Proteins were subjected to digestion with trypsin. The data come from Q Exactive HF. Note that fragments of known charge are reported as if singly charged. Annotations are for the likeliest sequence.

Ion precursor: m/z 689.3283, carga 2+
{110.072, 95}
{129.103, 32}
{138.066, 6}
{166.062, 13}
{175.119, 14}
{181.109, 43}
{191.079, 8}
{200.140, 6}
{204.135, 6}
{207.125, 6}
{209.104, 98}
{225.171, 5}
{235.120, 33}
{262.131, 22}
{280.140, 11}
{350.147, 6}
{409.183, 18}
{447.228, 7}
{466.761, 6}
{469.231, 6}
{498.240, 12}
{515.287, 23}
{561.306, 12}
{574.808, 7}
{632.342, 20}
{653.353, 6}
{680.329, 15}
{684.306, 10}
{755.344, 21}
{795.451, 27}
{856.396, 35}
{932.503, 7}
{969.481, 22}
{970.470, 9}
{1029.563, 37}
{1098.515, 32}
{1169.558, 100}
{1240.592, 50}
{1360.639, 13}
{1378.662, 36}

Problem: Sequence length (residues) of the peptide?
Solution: The peptide is 13 residues long.

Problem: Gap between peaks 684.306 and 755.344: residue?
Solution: The peaks are 71.038 apart, matching alanine (A) with residue mass 71.037.

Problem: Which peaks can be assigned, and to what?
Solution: {"y1 +R": 175.119, "y4 +GHE": 498.240, "y6 +GE": 684.306, "y7 +A": 755.344, "y8 +T": 856.396, "y9 +L": 969.481, "y10 +E": 1098.515, "y11 +A": 1169.558, "y12 +A": 1240.592, "b2 +HA": 209.104, "b3 +A": 280.140, "b4 +E": 409.183, "b3-H2O": 262.131, "a2": 181.109, "p-H2O^2": 680.329, "imm. H": 110.072}

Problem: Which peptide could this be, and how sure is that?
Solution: HAAELTAGEGHER
Est. probability: 0.99
Lower-ranked matches: none found

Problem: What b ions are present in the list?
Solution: b2, b3 and b4.

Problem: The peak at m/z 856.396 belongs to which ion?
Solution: The signal at m/z 856.396 is annotated y8: the last 8 residues (TAGEGHER), charge 1+.

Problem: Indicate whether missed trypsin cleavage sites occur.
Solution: None present.